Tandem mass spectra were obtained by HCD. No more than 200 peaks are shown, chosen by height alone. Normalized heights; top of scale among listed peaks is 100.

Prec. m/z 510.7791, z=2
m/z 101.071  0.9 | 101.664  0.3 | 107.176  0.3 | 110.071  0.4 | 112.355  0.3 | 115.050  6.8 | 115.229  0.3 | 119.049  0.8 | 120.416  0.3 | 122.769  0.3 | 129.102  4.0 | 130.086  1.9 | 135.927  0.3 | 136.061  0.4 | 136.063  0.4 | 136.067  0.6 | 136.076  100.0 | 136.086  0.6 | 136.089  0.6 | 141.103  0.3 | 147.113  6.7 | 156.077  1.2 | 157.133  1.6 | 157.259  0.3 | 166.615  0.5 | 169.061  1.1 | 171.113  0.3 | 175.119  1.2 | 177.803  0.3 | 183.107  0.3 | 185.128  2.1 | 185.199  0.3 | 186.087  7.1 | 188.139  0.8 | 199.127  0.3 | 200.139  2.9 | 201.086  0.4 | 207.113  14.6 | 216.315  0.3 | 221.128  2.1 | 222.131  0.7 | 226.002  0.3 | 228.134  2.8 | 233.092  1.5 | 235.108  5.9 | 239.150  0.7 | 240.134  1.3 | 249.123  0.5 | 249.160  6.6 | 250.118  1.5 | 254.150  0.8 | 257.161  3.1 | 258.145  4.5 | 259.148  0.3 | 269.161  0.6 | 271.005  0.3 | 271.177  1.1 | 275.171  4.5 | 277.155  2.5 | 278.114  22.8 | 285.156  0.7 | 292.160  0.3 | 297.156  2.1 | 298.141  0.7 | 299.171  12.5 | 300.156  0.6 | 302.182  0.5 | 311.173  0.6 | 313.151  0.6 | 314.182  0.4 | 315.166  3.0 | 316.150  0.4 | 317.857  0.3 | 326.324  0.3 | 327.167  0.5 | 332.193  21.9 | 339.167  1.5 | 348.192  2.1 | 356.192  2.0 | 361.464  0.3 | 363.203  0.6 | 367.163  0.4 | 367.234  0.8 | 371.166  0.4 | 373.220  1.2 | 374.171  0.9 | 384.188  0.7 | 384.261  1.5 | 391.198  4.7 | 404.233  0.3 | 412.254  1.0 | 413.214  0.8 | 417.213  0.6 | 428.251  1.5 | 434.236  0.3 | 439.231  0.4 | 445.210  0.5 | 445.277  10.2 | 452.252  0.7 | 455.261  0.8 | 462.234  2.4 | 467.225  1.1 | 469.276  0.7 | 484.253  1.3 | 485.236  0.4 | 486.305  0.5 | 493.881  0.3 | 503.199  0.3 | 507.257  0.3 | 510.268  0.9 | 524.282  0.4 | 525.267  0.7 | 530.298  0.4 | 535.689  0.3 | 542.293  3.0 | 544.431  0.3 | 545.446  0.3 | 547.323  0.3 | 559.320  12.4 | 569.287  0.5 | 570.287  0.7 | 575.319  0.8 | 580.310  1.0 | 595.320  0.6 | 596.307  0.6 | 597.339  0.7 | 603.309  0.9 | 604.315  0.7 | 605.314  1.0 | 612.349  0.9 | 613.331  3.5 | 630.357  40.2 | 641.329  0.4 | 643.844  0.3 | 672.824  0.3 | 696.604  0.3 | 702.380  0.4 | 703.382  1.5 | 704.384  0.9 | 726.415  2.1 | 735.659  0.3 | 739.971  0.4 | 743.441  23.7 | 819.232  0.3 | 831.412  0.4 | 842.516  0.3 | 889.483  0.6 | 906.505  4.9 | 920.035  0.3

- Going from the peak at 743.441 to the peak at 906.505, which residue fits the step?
  A difference of 163.064 is observed; it matches tyrosine (Y), residue mass 163.063.

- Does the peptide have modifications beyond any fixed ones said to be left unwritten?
  Yes, it bears carbamylation on the N-terminus.

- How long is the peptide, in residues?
  It has 9 residues.

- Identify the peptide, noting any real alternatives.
  [Carbamyl]-AYLANIGQK
Confidence: very high, 99%

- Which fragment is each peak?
  101.07 imm(Q) | 115.05 b1 | 129.10 y1-H2O | 130.09 y1-NH3 | 136.08 imm(Y) | 147.11 y1 | 157.13 internal-LA-CO | 171.11 internal-IG | 185.13 internal-LA | 186.09 internal-AN | 200.14 internal-NI-CO | 228.13 internal-NI | 249.16 internal-YL-CO | 250.12 a2 | 257.16 y2-H2O | 258.15 y2-NH3 | 259.15 y2-NH3 isotope | 275.17 y2 | 277.16 internal-YL | 278.11 b2 | 285.16 internal-NIG | 299.17 internal-LAN | 314.18 y3-H2O | 315.17 y3-NH3 | 332.19 y3 | 348.19 internal-YLA | 356.19 internal-ANIG | 363.20 a3 | 391.20 b3 | 412.25 internal-LANI | 413.21 internal-NIGQ | 428.25 y4-NH3 | 445.28 y4 | 462.23 b4 | 542.29 y5-NH3 | 559.32 y5 | 613.33 y6-NH3 | 630.36 y6 | 726.42 y7-NH3 | 743.44 y7 | 889.48 y8-NH3 | 906.51 y8

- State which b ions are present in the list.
  b1, b2, b3 and b4.